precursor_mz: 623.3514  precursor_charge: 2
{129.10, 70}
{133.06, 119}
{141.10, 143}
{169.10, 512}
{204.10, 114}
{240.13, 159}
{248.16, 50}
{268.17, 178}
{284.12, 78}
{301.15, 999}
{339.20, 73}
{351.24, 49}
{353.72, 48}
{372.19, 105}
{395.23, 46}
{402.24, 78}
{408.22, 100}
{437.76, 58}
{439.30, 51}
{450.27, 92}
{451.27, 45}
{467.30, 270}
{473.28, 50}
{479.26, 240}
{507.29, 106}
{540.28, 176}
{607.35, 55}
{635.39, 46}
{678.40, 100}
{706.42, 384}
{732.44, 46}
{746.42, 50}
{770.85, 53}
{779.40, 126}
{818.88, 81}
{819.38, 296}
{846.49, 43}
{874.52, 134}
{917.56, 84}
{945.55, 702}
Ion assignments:
* 133.06 = y1
* 141.10 = AP-CO internal
* 169.10 = AP internal
* 204.10 = y2
* 240.13 = APA internal
* 268.17 = PAV internal
* 284.12 = y3-NH3
* 301.15 = y3
* 339.20 = APAV internal
* 353.72 = b8^2
* 372.19 = y4
* 402.24 = b9^2
* 408.22 = PAAPA internal
* 437.76 = b10^2
* 439.30 = a5
* 450.27 = b5-NH3
* 467.30 = b5
* 473.28 = b11^2
* 479.26 = PAAPAA internal
* 507.29 = PAVPAA internal
* 540.28 = y6
* 635.39 = b7
* 706.42 = b8
* 779.40 = y9
* 874.52 = b10
* 917.56 = a11
* 945.55 = b11
Putative peptide: KAPAVPAAPAAPAN
Reliability: very strong
Mods: none | Formula: C56H92N16O16 | Theoretical neutral mass: 1244.6877 Da | Matched intensity: 84% | Protein match: Outer membrane chaperone Skp (OmpH) (Amuc_0405, B2UND1) | Residues: 198-211 | Organism: Akkermansia muciniphila | Observed mass: 1244.688 Da | Order taken from the database: K1-V5, P6-A7

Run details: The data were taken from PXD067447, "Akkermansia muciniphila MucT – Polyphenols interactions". The sample was sourced from Akkermansia muciniphila ATCC BAA-835. Sample details: strain: MucT (ATCC BAA-835); material: cells; medium: basal medium; treatment: vehicle control; time: 21 h. Protein digestion was performed with trypsin. Tandem mass spectra were obtained on Orbitrap Exploris 480 by means of HCD fragmentation.